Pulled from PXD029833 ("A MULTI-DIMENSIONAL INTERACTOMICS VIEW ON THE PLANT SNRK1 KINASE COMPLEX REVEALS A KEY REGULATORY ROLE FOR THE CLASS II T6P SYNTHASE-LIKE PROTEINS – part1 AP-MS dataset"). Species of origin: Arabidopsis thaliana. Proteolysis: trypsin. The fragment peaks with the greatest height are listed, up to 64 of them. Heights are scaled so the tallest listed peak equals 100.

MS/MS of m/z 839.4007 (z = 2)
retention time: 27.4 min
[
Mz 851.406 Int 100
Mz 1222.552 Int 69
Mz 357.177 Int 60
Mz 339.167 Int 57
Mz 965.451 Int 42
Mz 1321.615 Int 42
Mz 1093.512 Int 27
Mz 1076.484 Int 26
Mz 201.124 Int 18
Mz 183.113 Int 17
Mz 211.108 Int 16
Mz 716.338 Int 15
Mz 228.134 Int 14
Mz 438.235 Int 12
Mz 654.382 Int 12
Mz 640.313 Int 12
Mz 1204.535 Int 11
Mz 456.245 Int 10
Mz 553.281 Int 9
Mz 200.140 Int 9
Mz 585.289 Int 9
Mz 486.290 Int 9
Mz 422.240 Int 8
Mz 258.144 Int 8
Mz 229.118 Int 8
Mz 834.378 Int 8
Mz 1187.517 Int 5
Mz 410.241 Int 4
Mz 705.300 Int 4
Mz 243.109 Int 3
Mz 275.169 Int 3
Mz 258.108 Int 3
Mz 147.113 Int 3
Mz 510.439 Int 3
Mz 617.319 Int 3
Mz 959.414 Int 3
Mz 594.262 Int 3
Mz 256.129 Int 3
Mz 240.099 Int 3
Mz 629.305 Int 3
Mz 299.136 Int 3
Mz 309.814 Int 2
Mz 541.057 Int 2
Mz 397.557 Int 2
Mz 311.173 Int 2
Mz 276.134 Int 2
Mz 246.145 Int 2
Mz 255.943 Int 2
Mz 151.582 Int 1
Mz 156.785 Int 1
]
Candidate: EVQVEQNPNSMFQK 99%
Modifications: none
Molecular formula: C71H112N20O25S
Calculated mass: 1676.7828 Da
Share of listed intensity explained: 89%
Bond coverage: 11 of 13
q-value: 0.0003
Measured neutral mass: 1676.787 Da
Order not shown by the fragments: E1-V2, P8-N9
Ion assignments:
147.113  y1
275.169  y2
422.240  y3
553.281  y4
640.313  y5
851.406  y7
965.451  y8
1093.512  y9
1222.552  y10
1321.615  y11
229.118  b2
357.177  b3
456.245  b4
585.289  b5
258.144  y2-NH3
834.378  y7-NH3
1076.484  y9-NH3
1204.535  y10-H2O
716.338  y12-H2O^2+
211.108  b2-H2O
339.167  b3-H2O
438.235  b4-H2O
201.124  a2
200.140  int VQ-CO
228.134  int VQ
240.099  int EQ-H2O
243.109  int QN
258.108  int EQ
276.134  int FQ
299.136  int PNS
705.300  int PNSMFQ